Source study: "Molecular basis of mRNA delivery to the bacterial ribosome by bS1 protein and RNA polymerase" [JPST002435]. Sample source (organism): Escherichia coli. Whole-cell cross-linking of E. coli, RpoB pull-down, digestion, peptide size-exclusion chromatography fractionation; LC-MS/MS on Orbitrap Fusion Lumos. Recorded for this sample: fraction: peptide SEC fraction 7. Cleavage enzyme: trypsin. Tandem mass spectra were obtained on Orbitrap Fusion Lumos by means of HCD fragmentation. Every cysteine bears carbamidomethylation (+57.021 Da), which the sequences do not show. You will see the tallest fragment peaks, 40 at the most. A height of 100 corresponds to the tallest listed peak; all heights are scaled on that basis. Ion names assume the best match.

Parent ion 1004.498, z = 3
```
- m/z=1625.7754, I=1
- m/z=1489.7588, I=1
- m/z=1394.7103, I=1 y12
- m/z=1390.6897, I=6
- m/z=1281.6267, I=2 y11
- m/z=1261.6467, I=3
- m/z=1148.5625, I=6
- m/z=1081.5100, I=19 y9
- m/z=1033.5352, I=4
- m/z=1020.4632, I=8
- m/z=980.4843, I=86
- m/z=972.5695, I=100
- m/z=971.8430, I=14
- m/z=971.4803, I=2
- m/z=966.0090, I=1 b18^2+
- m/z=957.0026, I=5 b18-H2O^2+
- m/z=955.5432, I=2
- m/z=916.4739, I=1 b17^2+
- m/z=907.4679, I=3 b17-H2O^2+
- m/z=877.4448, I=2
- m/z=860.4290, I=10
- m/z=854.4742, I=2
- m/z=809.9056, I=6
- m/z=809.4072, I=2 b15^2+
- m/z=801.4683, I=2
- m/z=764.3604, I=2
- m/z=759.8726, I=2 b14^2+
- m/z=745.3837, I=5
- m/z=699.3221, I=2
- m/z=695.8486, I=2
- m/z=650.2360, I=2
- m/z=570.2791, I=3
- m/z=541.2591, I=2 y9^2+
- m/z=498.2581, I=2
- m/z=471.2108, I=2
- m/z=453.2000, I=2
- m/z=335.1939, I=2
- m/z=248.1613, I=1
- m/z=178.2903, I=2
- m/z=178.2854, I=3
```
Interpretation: KTAEDYLGE[+14.0157]PVTEAVITVPAYFNDAQR, 10%; else KTAEDYLGEPVTE[+14.0157]AVITVPAYFNDAQR, 10%; else KTAE[+14.0157]DYLGEPVTEAVITVPAYFNDAQR, 5%